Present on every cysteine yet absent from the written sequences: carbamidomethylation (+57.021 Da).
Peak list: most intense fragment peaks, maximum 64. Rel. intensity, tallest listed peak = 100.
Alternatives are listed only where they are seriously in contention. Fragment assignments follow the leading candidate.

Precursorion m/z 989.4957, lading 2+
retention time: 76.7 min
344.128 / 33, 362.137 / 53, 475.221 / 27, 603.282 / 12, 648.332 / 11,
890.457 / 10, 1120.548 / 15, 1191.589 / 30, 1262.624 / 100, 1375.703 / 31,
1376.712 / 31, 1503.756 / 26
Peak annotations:
344.128,b3-H2O
362.137,b3
475.221,b4
603.282,b5
648.332,y5
890.457,y7
1120.548,y9
1191.589,y10
1262.624,y11
1375.703,y12
1376.712,y12 isotope
1503.756,y13
Likeliest peptide: [Formyl]-SVM[Oxidation]LQIAATELEKEESR
How sure: 0.85
Chemical formula: C82H140N22O32S
Precursor error: +2.2 ppm
Share of listed intensity explained: 100%
Neutral mass: 1976.977 Da
Order not fixed by the main ion series: S1-M3, T9-E10, L11-E12, K13-R17

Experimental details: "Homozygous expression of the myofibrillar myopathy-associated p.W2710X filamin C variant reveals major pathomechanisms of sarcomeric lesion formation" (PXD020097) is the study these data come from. The sample was taken from Mus musculus. Sample conditions: material: soleus muscle fiber sarcoplasm, laser-microdissected; extract: tryptic digest. For digestion, trypsin was used. MS used: Q Exactive.